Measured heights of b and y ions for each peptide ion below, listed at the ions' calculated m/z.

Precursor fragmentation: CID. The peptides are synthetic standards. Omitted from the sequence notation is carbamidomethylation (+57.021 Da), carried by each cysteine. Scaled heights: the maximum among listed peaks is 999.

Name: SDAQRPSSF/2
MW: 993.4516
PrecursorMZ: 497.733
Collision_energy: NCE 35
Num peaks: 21
166.086 422 y1
203.066 456 b2
253.118 265 y2
274.103 238 b3
297.156 15 y5 2+
340.150 27 y3
361.185 40 y6 2+
371.678 31 b7 2+
396.704 707 y7 2+
402.162 220 b4
415.194 604 b8 2+
437.203 937 y4
454.217 124 y8 2+
558.263 999 b5
593.304 784 y5
655.316 33 b6
721.363 314 y6
742.348 224 b7
792.400 497 y7
829.380 401 b8
907.427 4 y8

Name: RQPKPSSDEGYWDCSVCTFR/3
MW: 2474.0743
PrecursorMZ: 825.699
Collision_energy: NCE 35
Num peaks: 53
255.661 7 b4 2+
285.167 110 b2
304.187 19 b5 2+
322.187 47 y2
382.220 43 b3
385.187 32 y6 2+
391.219 62 b7 2+
423.235 97 y3
448.733 140 b8 2+
465.202 53 y7 2+
510.315 363 b4
513.254 130 b9 2+
522.716 53 y8 2+
541.765 78 b10 2+
583.266 476 y4
607.367 228 b5
615.755 121 y9 2+
623.297 395 b11 2+
682.334 385 y5
694.399 211 b6
697.287 220 y10 2+
716.336 659 b12 2+
725.798 171 y11 2+
769.366 402 y6
773.850 945 b13 2+
781.432 214 b7
790.319 229 y12 2+
847.832 53 y13 2+
853.865 142 b14 2+
891.348 94 y14 2+
896.458 140 b8
897.381 192 b15 2+
929.397 630 y7
934.864 57 y15 2+
946.915 408 b16 2+
983.391 324 y16 2+
1025.501 131 b9
1026.931 169 b17 2+
1044.424 999 y8
1047.438 100 y17 2+
1077.454 82 b18 2+
1082.522 171 b10
1095.965 73 y18 2+
1150.989 191 b19 2+
1230.503 797 y9
1245.586 237 b11
1393.566 69 y10
1431.665 39 b12
1450.588 107 y11
1546.692 8 b13
1579.630 76 y12
1694.657 10 y13
1706.723 13 b14

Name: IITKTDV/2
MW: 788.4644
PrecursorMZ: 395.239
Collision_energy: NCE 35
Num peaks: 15
118.086 2 y1
227.175 335 b2
233.113 3 y2
279.186 2 b5 2+
282.155 3 y5 2+
328.223 14 b3
334.161 9 y3
336.700 11 b6 2+
338.697 21 y6 2+
456.318 2 b4
462.256 17 y4
557.366 3 b5
563.304 999 y5
672.393 17 b6
676.388 52 y6

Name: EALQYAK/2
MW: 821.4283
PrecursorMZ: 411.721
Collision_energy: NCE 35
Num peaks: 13
147.113 120 y1
201.087 18 b2
218.150 179 y2
255.140 9 y4 2+
311.682 134 y5 2+
314.171 16 b3
381.213 999 y3
442.230 3 b4
509.272 314 y4
605.293 8 b5
622.356 64 y5
676.330 4 b6
693.393 1 y6

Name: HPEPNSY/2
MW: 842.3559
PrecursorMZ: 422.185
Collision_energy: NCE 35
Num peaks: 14
182.081 428 y1
231.111 1 b4 2+
235.119 254 b2
269.113 294 y2
288.132 1 b5 2+
331.648 89 b6 2+
364.162 171 b3
383.156 6 y3
461.214 4 b4
480.209 55 y4
575.257 396 b5
609.251 80 y5
662.289 999 b6
706.304 5 y6

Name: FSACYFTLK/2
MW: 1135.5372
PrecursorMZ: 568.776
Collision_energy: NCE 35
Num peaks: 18
235.108 221 b2
260.197 41 y2
306.145 18 b3
336.192 2 y5 2+
361.245 118 y3
416.207 33 y6 2+
451.726 175 y7 2+
466.175 63 b4
495.242 72 y8 2+
508.313 166 y4
629.239 38 b5
671.376 298 y5
776.307 52 b6
831.407 427 y6
877.355 20 b7
902.444 999 y7
989.476 235 y8
990.439 102 b8

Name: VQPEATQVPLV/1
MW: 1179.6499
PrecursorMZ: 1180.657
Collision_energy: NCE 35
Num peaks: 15
328.223 1 y3
427.292 3 y4
454.230 5 b4
525.267 5 b5
555.350 4 y5
626.314 120 b6
656.398 8 y6
727.435 3 y7
754.373 91 b7
853.441 999 b8
856.477 1 y8
950.494 10 b9
953.530 114 y9
1063.578 72 b10
1081.589 2 y10